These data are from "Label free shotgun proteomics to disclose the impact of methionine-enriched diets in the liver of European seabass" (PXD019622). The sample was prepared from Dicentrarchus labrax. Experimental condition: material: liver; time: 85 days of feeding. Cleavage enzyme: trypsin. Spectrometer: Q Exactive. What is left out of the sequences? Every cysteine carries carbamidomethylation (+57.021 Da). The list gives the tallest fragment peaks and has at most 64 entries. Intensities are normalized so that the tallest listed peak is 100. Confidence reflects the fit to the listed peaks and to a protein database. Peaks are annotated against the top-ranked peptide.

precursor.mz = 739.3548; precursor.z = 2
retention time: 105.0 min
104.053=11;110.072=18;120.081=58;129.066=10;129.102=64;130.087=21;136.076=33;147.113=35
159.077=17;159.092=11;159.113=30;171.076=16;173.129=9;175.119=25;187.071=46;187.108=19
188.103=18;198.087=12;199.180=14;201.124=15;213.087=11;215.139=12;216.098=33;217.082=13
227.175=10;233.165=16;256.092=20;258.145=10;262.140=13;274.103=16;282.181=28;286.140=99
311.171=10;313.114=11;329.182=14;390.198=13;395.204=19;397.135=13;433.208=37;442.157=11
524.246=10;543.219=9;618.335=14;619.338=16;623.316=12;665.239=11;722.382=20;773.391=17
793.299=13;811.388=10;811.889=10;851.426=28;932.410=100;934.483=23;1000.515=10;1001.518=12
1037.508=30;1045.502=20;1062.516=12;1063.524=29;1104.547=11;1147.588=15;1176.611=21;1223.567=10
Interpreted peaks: {"147.11": "y1 +K", "390.20": "y3 +NE", "932.41": "y8", "1045.50": "y9 +I", "187.07": "b2 +DA", "286.14": "b3 +V", "433.21": "b4 +F", "129.10": "y1-H2O", "130.09": "y1-NH3", "159.08": "a2", "258.15": "a3", "543.22": "internal-PSGWD", "120.08": "Imm-F", "159.09": "Imm-W"}
Top candidate: DAVFIPSGWDNEK (confidence 0.99)
Modifications: none
Elemental formula: C67H96N16O22
Precursor mass error: +4.4 ppm
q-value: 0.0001
Neutral mass: 1476.695 Da
Stretches of unproven order: D1-A2, P6-D10, N11-E12
Further peaks fit a co-eluting peptide: NTLFNLHNFLDK/2 at m/z 738.39, with b2 216.10, y2 262.14, b3 329.18, y6 773.39, y8 1000.52, y9 1147.59